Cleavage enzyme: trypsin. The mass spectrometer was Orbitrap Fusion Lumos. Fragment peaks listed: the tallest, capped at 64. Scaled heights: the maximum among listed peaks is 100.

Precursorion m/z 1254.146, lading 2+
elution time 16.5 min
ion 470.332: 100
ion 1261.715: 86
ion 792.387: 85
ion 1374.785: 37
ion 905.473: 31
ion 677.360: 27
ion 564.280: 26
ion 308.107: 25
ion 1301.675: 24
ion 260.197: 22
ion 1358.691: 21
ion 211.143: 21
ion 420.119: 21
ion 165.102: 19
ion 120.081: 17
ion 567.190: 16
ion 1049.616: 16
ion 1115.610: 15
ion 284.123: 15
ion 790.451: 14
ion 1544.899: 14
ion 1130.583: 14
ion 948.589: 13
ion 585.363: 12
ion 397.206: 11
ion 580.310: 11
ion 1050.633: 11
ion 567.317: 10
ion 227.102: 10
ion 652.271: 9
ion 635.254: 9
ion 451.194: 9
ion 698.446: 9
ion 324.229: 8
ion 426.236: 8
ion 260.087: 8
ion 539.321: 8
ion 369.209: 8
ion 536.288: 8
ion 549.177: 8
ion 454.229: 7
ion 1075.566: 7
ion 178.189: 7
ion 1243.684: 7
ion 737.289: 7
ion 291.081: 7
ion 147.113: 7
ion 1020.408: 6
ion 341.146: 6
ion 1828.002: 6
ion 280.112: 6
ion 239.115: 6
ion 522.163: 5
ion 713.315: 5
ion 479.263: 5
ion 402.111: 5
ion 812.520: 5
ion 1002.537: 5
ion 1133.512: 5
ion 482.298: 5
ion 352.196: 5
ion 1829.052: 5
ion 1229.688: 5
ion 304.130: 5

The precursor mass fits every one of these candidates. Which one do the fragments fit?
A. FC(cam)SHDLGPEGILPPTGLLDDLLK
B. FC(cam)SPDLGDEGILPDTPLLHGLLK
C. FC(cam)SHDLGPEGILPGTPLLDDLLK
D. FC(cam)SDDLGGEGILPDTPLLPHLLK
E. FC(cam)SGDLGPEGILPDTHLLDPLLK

E, sequence FC(cam)SGDLGPEGILPDTHLLDPLLK. How many b and y ions does each candidate match? 3 for A, 3 for B, 3 for C, 3 for D and 16 for E.

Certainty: very high
Peak annotations:
470.332,y4
1261.715,y11
1374.785,y12
677.360,int PDTHLL
564.280,int PDTHL
308.107,b2
260.197,y2
211.143,int LP
420.119,int C(cam)SGD
120.081,imm(F)
567.190,b5
1049.616,y9
284.123,int GPE
1544.899,y14
948.589,y8
585.363,y5
397.206,int LGPE
227.102,int PE
451.194,int PDTH
698.446,y6
324.229,int ILP
260.087,int SGD
549.177,b5-H2O
1243.684,y11-H2O
737.289,b7
147.113,y1
1020.408,b10
341.146,int GPEG
1828.002,y17
280.112,a2
239.115,int TH
479.263,int HLLD
1133.512,b11
352.196,int THL